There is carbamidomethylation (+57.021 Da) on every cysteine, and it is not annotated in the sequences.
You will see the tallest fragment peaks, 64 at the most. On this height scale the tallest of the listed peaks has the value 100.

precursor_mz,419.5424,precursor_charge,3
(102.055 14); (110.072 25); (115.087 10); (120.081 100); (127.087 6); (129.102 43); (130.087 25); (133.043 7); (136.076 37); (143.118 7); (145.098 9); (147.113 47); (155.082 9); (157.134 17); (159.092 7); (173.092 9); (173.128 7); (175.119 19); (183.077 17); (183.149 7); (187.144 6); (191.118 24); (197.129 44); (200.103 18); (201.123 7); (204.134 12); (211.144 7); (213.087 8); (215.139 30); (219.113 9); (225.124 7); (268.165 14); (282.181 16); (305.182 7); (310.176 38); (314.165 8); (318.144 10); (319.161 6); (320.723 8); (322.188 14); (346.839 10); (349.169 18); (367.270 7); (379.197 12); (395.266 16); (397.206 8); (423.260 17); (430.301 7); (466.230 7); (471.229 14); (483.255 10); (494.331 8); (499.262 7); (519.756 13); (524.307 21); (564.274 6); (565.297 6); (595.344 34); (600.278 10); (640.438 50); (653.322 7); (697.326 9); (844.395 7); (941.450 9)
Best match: FAPPDMVGHTGK
How sure: 99%
Molecular formula: C56H85N15O16S | Monoisotopic mass: 1255.6019 Da | Precursor error: +2.7 ppm | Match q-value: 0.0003 | From protein: 2,3-bisphosphoglycerate-independent phosphoglycerate mutase (LOC116302246, A0A6P8IKM3) | Protein positions: 401-412 | Residues whose order the peaks leave open: F1-A2, D5-V7, G8-H9
Assigned peaks:
- 147.113: y1
- 204.134: y2
- 305.182: y3
- 499.262: y5
- 844.395: y8
- 941.450: y9
- 471.229: y9(2+)
- 519.756: y10(2+)
- 346.839: y10(3+)
- 219.113: b2
- 129.102: y1-18
- 130.087: y1-17
- 191.118: a2
- 110.072: Imm-H
- 120.081: Imm-F

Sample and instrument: Species of origin: Actinia fragacea. Sample conditions: extract: SDT buffer protein extract, trypsin digest. Proteolysis was carried out with trypsin. Fragmentation was carried out by HCD, with Q Exactive HF as the instrument.